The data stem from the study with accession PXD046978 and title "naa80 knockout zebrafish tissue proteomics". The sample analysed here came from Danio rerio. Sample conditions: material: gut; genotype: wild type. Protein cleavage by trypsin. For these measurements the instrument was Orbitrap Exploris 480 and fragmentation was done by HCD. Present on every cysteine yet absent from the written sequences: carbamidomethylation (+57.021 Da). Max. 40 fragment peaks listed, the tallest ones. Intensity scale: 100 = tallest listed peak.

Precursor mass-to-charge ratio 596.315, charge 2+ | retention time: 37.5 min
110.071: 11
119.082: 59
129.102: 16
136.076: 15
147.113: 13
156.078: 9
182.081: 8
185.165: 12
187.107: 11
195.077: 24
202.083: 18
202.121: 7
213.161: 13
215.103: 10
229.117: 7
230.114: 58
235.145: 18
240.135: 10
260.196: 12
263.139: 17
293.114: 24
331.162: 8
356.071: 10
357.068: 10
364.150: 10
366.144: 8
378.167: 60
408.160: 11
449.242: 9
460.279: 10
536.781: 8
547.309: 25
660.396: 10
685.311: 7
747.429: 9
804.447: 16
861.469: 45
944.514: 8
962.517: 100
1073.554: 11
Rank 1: TQTGGSLSAELK (prob. 0.99)
PTMs: none; Chemical formula: C49H86N14O20; Bond coverage: 9 of 11; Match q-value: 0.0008; Species: Danio rerio; Residues the ladder does not order: T1-Q2, A9-E10
Marked peaks: 129.102 (y1-H2O), 147.113 (y1), 202.083 (internal GGS), 202.121 (a2), 230.114 (b2), 260.196 (y2), 331.162 (b3), 460.279 (y4), 536.781 (y11-H2O++), 547.309 (y5), 660.396 (y6), 747.429 (y7), 804.447 (y8), 861.469 (y9), 944.514 (y10-H2O), 962.517 (y10), 1073.554 (y11-NH3)